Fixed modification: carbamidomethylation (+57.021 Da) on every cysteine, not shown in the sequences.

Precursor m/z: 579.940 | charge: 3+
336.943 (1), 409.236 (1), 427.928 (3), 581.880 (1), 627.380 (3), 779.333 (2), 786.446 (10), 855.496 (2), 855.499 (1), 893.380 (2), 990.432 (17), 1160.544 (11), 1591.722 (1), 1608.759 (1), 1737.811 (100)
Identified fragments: 1737.811 (parent); 1608.759 (y13); 1591.722 (b13)
Matches:
1) [+42.0106]-SNNDQKRDEGYIEK - possible, 60%

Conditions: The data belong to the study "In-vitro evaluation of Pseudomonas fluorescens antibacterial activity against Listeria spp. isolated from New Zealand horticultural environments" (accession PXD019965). The sample material stems from Pseudomonas fluorescens. Conditions of this sample: material: cells; medium: BHI broth; time: 24 h growth; extract: whole-cell lysate, tryptic digest. Digestion protease: trypsin. Mass spectrometer: TripleTOF 6600.